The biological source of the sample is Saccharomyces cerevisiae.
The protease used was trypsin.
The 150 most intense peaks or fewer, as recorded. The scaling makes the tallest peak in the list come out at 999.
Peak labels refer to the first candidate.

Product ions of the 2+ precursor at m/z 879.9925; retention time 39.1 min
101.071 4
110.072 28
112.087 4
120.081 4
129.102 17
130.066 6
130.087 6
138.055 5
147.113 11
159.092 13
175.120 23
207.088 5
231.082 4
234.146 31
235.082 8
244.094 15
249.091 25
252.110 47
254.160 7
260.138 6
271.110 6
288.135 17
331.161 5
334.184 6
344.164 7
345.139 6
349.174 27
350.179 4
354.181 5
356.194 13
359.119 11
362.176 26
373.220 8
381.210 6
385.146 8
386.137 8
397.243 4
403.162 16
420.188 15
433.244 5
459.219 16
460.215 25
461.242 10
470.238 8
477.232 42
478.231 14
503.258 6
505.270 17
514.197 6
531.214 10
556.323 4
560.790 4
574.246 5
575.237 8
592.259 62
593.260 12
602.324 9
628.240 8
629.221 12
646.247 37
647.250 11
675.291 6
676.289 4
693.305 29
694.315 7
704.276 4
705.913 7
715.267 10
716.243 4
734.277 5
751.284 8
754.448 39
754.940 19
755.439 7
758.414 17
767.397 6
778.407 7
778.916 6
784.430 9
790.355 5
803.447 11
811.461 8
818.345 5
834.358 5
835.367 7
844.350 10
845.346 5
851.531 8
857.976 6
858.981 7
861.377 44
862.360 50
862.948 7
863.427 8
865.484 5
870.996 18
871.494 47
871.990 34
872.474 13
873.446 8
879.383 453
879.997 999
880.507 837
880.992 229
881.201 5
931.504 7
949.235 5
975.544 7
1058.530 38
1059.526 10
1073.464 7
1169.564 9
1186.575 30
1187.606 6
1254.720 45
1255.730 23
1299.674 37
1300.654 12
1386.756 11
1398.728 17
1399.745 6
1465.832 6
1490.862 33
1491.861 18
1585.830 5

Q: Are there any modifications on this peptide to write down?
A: Modifications to report: none.

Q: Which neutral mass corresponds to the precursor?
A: 1757.970 Da, from (m/z − 1.00728) × 2.

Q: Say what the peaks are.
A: 110.072 (imm(H)), 112.087 (imm(R-NH3)), 120.081 (imm(F)), 175.120 (y(1)), 235.082 (b(2)-NH3), 252.110 (b(2)), 356.194 (y(3)-NH3), 373.220 (y(3)), 470.238 (y(4)-NH3), 505.270 (b(4)), 602.324 (b(5)), 705.913 (y(12)^2), 754.448 (y(13)^2), 767.397 (y(7)-NH3), 784.430 (y(7)), 811.461 (y(14)^2), 870.996 (prec-H2O^2), 871.494 (prec-NH3^2), 871.990 (prec-NH3^2 M+1), 879.997 (prec^2), 931.504 (y(8)), 975.544 (b(8)), 1254.720 (y(11)), 1255.730 (y(11) M+1), 1386.756 (b(12)), 1465.832 (b(13)-H2O), 1490.862 (y(13)-NH3), 1491.861 (y(13)-NH3 M+1)

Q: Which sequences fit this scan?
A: HNPRPIIFPLSNPTR
Estimated confidence: 99%

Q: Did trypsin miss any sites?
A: The peptide contains none.

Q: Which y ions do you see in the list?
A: y1, y3, y7, y8, y11, y12, y13 and y14.